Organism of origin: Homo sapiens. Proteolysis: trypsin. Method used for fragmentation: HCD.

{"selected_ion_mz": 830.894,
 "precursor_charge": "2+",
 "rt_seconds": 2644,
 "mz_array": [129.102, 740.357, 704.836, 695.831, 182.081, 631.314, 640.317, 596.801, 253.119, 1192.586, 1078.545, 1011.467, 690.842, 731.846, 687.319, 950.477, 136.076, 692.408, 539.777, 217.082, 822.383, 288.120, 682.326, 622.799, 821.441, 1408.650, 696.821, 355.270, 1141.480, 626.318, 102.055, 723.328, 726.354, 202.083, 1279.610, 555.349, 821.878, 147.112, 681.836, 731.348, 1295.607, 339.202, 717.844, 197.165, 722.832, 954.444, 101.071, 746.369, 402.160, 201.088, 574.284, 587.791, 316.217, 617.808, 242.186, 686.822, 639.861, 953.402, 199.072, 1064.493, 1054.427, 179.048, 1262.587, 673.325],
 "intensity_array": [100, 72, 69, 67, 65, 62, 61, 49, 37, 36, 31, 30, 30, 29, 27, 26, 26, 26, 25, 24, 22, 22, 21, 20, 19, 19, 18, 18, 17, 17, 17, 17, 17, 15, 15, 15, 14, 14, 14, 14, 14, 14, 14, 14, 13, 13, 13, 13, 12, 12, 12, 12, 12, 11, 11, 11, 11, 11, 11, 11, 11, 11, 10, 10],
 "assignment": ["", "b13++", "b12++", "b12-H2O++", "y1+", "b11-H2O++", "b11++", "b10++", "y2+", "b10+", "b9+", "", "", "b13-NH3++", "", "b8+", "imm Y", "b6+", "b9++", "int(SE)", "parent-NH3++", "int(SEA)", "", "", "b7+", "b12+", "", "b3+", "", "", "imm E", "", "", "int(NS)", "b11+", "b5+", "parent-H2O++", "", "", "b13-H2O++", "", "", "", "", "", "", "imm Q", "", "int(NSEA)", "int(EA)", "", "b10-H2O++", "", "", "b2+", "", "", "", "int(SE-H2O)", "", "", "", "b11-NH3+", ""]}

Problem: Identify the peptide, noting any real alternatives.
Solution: KLLEAHEEQNSEAY
Confidence in the match: secure, 99%

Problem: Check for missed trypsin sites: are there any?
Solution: The missed-cleavage count is 1, with no cut after K1.

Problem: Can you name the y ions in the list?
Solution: y1 and y2.